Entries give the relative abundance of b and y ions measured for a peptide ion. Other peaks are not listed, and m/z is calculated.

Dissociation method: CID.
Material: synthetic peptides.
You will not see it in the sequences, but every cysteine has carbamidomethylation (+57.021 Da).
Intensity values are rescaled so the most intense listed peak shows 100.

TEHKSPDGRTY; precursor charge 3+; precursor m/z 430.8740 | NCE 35
> 182.081, 1.8% [y1]
> 184.582, 1.8% [b3²⁺]
> 231.098, 18.3% [b2]
> 283.129, 13.3% [y2]
> 292.145, 3.0% [b5²⁺]
> 306.143, 0.2% [y5²⁺]
> 340.672, 3.3% [b6²⁺]
> 354.669, 82.0% [y6²⁺]
> 368.156, 2.4% [b3]
> 398.185, 97.9% [y7²⁺]
> 439.230, 2.0% [y3]
> 462.233, 9.3% [y8²⁺]
> 496.251, 76.8% [y4]
> 530.762, 100.0% [y9²⁺]
> 555.270, 1.6% [b10²⁺]
> 583.283, 10.2% [b5]
> 595.283, 2.5% [y10²⁺]
> 611.278, 12.1% [y5]
> 680.336, 0.3% [b6]
> 708.331, 5.0% [y6]
> 795.363, 5.8% [y7]
> 923.458, 1.1% [y8]

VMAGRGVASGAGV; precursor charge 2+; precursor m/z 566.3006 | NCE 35
> 175.108, 10.3% [y2]
> 231.116, 13.0% [b2]
> 246.145, 7.4% [y3]
> 302.153, 5.6% [b3]
> 303.166, 16.0% [y4]
> 336.187, 0.1% [b7²⁺]
> 359.175, 1.3% [b4]
> 387.217, 1.4% [y9²⁺]
> 390.198, 54.0% [y5]
> 415.221, 5.2% [b9²⁺]
> 415.728, 5.2% [y10²⁺]
> 443.732, 19.3% [b10²⁺]
> 451.246, 42.5% [y11²⁺]
> 461.235, 63.2% [y6]
> 479.250, 81.2% [b11²⁺]
> 507.761, 68.7% [b12²⁺]
> 515.276, 10.5% [b5]
> 516.766, 32.1% [y12²⁺]
> 560.304, 0.5% [y7]
> 572.297, 3.8% [b6]
> 617.325, 8.1% [y8]
> 671.366, 99.6% [b7]
> 742.403, 100.0% [b8]
> 773.426, 2.6% [y9]
> 829.435, 51.4% [b9]
> 830.448, 38.4% [y10]
> 886.456, 23.8% [b10]
> 901.485, 75.8% [y11]
> 957.493, 52.4% [b11]
> 1014.515, 10.4% [b12]
> 1032.526, 3.0% [y12]

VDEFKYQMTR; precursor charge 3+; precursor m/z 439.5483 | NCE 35
> 175.119, 2.4% [y1]
> 204.107, 0.4% [y3²⁺]
> 215.103, 18.1% [b2]
> 268.136, 1.0% [y4²⁺]
> 276.167, 2.2% [y2]
> 310.158, 1.3% [b5²⁺]
> 344.145, 4.7% [b3]
> 349.668, 2.4% [y5²⁺]
> 407.207, 7.5% [y3]
> 413.716, 11.2% [y6²⁺]
> 455.719, 1.2% [b7²⁺]
> 487.250, 36.7% [y7²⁺]
> 491.214, 1.4% [b4]
> 521.239, 2.9% [b8²⁺]
> 535.266, 3.4% [y4]
> 551.771, 65.9% [y8²⁺]
> 609.285, 100.0% [y9²⁺]
> 619.309, 1.2% [b5]
> 698.329, 1.8% [y5]
> 782.372, 0.4% [b6]
> 826.424, 0.3% [y6]
> 910.430, 0.2% [b7]

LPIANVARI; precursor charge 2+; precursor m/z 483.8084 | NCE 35
> 211.144, 10.8% [b2]
> 288.203, 2.1% [y2]
> 322.198, 0.3% [y6²⁺]
> 324.228, 5.2% [b3]
> 359.240, 9.4% [y3]
> 378.740, 4.5% [y7²⁺]
> 395.265, 5.2% [b4]
> 418.261, 13.1% [b8²⁺]
> 427.266, 100.0% [y8²⁺]
> 458.309, 5.0% [y4]
> 509.308, 2.0% [b5]
> 572.352, 18.2% [y5]
> 608.377, 2.5% [b6]
> 643.389, 31.4% [y6]
> 679.414, 0.6% [b7]
> 756.473, 24.0% [y7]
> 835.515, 0.7% [b8]
> 853.525, 4.5% [y8]

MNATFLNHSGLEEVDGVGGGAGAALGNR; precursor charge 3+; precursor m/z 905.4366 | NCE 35
> 289.162, 6.3% [y2]
> 301.174, 1.5% [y6²⁺]
> 317.128, 0.5% [b3]
> 346.183, 24.4% [y3]
> 365.204, 1.2% [y8²⁺]
> 418.175, 1.8% [b4]
> 450.736, 7.2% [y11²⁺]
> 459.267, 22.2% [y4]
> 465.219, 1.0% [b8²⁺]
> 508.735, 4.5% [b9²⁺]
> 528.781, 4.5% [y13²⁺]
> 530.305, 32.3% [y5]
> 537.245, 4.1% [b10²⁺]
> 565.244, 2.5% [b5]
> 586.294, 5.8% [y14²⁺]
> 601.342, 20.8% [y6]
> 635.829, 5.0% [y15²⁺]
> 658.309, 61.8% [b12²⁺]
> 658.363, 61.8% [y7]
> 678.328, 8.0% [b6]
> 700.350, 5.4% [y16²⁺]
> 722.830, 14.5% [b13²⁺]
> 729.400, 20.9% [y8]
> 764.871, 10.7% [y17²⁺]
> 772.364, 23.6% [b14²⁺]
> 786.422, 28.7% [y9]
> 792.371, 9.9% [b7]
> 821.413, 12.4% [y18²⁺]
> 829.878, 24.4% [b15²⁺]
> 843.443, 61.1% [y10]
> 849.924, 13.1% [y19²⁺]
> 900.465, 41.2% [y11]
> 929.430, 7.6% [b8]
> 936.433, 11.9% [b18²⁺]
> 961.969, 5.0% [y21²⁺]
> 964.944, 26.0% [b19²⁺]
> 993.455, 19.4% [b20²⁺]
> 999.533, 8.7% [y12]
> 1016.462, 5.1% [b9]
> 1028.973, 63.5% [b21²⁺]
> 1056.554, 15.3% [y13]
> 1057.484, 26.5% [b22²⁺]
> 1073.483, 7.6% [b10]
> 1093.003, 24.0% [b23²⁺]
> 1185.063, 100.0% [b25²⁺]
> 1186.567, 36.2% [b11]
> 1199.591, 9.6% [y25²⁺]
> 1235.109, 2.8% [y26²⁺]
> 1270.595, 12.2% [b27²⁺]
> 1270.650, 12.2% [y15]
> 1315.610, 4.6% [b12]
> 1399.692, 1.0% [y16]
> 1444.653, 2.8% [b13]
> 1528.735, 0.8% [y17]
> 1543.721, 3.0% [b14]
> 1641.819, 0.7% [y18]
> 1658.748, 2.2% [b15]
> 1698.841, 0.4% [y19]
> 1715.769, 1.2% [b16]
> 1814.838, 0.3% [b17]

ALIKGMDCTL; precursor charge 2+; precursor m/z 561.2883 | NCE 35
> 185.128, 7.2% [b2]
> 233.150, 25.0% [y2]
> 242.168, 5.0% [b5²⁺]
> 298.213, 11.2% [b3]
> 307.688, 0.5% [b6²⁺]
> 365.202, 1.0% [b7²⁺]
> 393.180, 11.7% [y3]
> 412.686, 3.3% [y7²⁺]
> 426.307, 13.0% [b4]
> 445.217, 7.8% [b8²⁺]
> 469.228, 15.9% [y8²⁺]
> 495.741, 100.0% [b9²⁺]
> 508.207, 42.0% [y4]
> 525.770, 3.9% [y9²⁺]
> 614.369, 30.2% [b6]
> 639.248, 2.3% [y5]
> 696.269, 24.7% [y6]
> 729.396, 18.1% [b7]
> 824.364, 23.1% [y7]
> 889.427, 20.4% [b8]
> 937.448, 27.2% [y8]
> 990.475, 46.2% [b9]
> 1050.532, 0.4% [y9]

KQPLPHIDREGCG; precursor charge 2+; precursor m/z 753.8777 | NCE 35
> 236.070, 1.4% [y2]
> 257.161, 5.3% [b2]
> 293.091, 0.5% [y3]
> 347.135, 0.7% [y6²⁺]
> 351.208, 0.2% [b6²⁺]
> 354.214, 0.5% [b3]
> 422.134, 3.1% [y4]
> 465.264, 0.2% [b8²⁺]
> 467.298, 9.0% [b4]
> 472.206, 7.4% [y8²⁺]
> 520.733, 56.3% [y9²⁺]
> 543.314, 0.5% [b9²⁺]
> 564.350, 1.5% [b5]
> 577.275, 2.5% [y10²⁺]
> 578.235, 22.3% [y5]
> 607.836, 3.4% [b10²⁺]
> 625.801, 44.2% [y11²⁺]
> 636.346, 2.9% [b11²⁺]
> 689.830, 4.7% [y12²⁺]
> 693.262, 15.7% [y6]
> 701.409, 8.5% [b6]
> 716.362, 11.0% [b12²⁺]
> 806.346, 17.4% [y7]
> 814.493, 4.7% [b7]
> 929.520, 13.2% [b8]
> 943.405, 5.0% [y8]
> 1040.458, 91.8% [y9]
> 1085.621, 1.0% [b9]
> 1153.542, 5.1% [y10]
> 1214.664, 0.3% [b10]
> 1250.595, 100.0% [y11]
> 1271.686, 0.7% [b11]
> 1378.653, 1.2% [y12]

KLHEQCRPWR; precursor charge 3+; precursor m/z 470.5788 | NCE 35
> 175.119, 3.1% [y1]
> 181.103, 0.2% [y2²⁺]
> 190.126, 0.1% [b3²⁺]
> 242.186, 2.7% [b2]
> 307.680, 0.7% [y4²⁺]
> 361.198, 2.8% [y2]
> 379.245, 2.0% [b3]
> 387.695, 4.2% [y5²⁺]
> 451.724, 13.1% [y6²⁺]
> 458.251, 17.2% [y3]
> 508.288, 3.0% [b4]
> 516.246, 18.9% [y7²⁺]
> 525.269, 1.3% [b8²⁺]
> 584.775, 100.0% [y8²⁺]
> 614.352, 1.6% [y4]
> 618.309, 3.7% [b9²⁺]
> 636.346, 0.6% [b5]
> 641.317, 80.7% [y9²⁺]
> 774.383, 0.2% [y5]
> 796.377, 0.2% [b6]
> 902.441, 0.5% [y6]
> 1031.484, 0.1% [y7]

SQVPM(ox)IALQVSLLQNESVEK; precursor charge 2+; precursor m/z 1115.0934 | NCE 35
> 315.166, 0.4% [b3]
> 375.224, 1.0% [y3]
> 412.219, 0.3% [b4]
> 462.256, 2.6% [y4]
> 559.254, 0.9% [b5]
> 591.298, 2.5% [y5]
> 623.338, 0.4% [y11²⁺]
> 672.339, 3.4% [b6]
> 687.367, 1.2% [y12²⁺]
> 705.341, 7.8% [y6]
> 743.376, 4.5% [b7]
> 779.428, 0.8% [y14²⁺]
> 833.400, 11.3% [y7]
> 856.460, 6.3% [b8]
> 909.487, 1.2% [y16²⁺]
> 946.484, 15.7% [y8]
> 958.014, 100.0% [y17²⁺]
> 984.518, 6.7% [b9]
> 1007.548, 8.0% [y18²⁺]
> 1059.568, 11.4% [y9]
> 1083.587, 24.6% [b10]
> 1146.600, 31.7% [y10]
> 1170.619, 3.3% [b11]
> 1245.668, 13.7% [y11]
> 1283.703, 4.6% [b12]
> 1373.727, 13.3% [y12]
> 1396.787, 6.6% [b13]
> 1486.811, 12.3% [y13]
> 1524.845, 3.6% [b14]
> 1557.848, 12.4% [y14]
> 1638.888, 1.0% [b15]
> 1670.932, 2.1% [y15]
> 1767.931, 2.4% [b16]
> 1817.968, 0.4% [y16]
> 1854.963, 0.4% [b17]
> 1915.021, 6.9% [y17]
> 1954.031, 0.7% [b18]

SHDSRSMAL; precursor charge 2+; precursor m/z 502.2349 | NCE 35
> 203.139, 3.7% [y2]
> 214.082, 0.4% [b4²⁺]
> 225.098, 31.1% [b2]
> 292.133, 1.0% [b5²⁺]
> 334.180, 0.6% [y3]
> 335.649, 1.5% [b6²⁺]
> 340.125, 9.1% [b3]
> 401.169, 15.8% [b7²⁺]
> 421.212, 1.2% [y4]
> 436.688, 100.0% [b8²⁺]
> 458.719, 25.9% [y8²⁺]
> 577.313, 1.7% [y5]
> 583.258, 2.1% [b5]
> 664.345, 18.4% [y6]
> 670.290, 2.3% [b6]
> 779.372, 62.5% [y7]
> 801.331, 6.5% [b7]
> 872.368, 5.6% [b8]

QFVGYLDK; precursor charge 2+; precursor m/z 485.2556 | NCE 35
> 147.113, 2.2% [y1]
> 262.140, 12.9% [y2]
> 276.134, 7.7% [b2]
> 347.692, 26.3% [y6²⁺]
> 375.203, 73.4% [b3]
> 375.224, 73.4% [y3]
> 421.226, 0.6% [y7²⁺]
> 432.224, 0.5% [b4]
> 538.287, 12.5% [y4]
> 595.287, 100.0% [b5]
> 595.309, 100.0% [y5]
> 694.377, 33.3% [y6]
> 708.372, 0.8% [b6]
> 823.398, 1.7% [b7]
> 841.445, 1.2% [y7]